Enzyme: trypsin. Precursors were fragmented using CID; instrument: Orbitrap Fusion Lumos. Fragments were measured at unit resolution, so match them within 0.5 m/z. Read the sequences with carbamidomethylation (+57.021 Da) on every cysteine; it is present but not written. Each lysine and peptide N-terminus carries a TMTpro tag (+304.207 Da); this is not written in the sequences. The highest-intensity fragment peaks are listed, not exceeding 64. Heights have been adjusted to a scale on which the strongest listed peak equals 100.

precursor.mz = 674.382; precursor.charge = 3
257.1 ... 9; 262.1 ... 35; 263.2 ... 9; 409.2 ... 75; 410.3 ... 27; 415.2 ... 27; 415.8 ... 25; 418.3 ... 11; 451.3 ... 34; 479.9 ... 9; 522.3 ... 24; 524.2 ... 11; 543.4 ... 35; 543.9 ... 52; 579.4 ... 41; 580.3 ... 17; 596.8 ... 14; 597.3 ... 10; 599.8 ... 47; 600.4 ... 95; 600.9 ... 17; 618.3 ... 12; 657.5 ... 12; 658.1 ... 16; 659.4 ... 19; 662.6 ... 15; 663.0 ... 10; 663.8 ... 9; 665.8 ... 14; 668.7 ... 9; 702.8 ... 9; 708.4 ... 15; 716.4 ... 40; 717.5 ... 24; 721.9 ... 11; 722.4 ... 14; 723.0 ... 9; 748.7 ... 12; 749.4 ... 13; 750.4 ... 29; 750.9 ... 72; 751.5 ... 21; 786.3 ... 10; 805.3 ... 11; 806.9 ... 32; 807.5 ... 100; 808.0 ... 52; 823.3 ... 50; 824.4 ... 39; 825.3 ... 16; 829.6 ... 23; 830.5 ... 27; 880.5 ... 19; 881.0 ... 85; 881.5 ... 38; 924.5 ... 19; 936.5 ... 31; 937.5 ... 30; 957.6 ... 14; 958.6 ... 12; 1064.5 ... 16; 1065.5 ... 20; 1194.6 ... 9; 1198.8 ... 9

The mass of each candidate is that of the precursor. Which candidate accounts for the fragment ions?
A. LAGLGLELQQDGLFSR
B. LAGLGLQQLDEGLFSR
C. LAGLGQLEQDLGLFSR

Pick B, LAGLGLQQLDEGLFSR. Counting the matched b and y ions gives 10 for A, 15 for B and 10 for C.

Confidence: very high
Fragment ions: 262.1 (y(2)), 409.2 (y(3)), 522.3 (y(4)), 579.4 (y(5)), 708.4 (y(6)), 823.3 (y(7)), 936.5 (y(8)), 1064.5 (y(9)), 596.8 (y(10)²⁺), 418.3 (b(1)), 659.4 (b(4)), 716.4 (b(5)), 829.6 (b(6)), 957.6 (b(7)), 543.4 (b(8)²⁺), 1198.8 (b(9)), 599.8 (b(9)²⁺), 657.5 (b(10)²⁺), 722.4 (b(11)²⁺), 750.9 (b(12)²⁺), 806.9 (b(13)²⁺), 881.0 (b(14)²⁺), 805.3 (y(7)-H2O), 410.3 (y(3) 13C), 580.3 (y(5) 13C), 717.5 (b(5) 13C)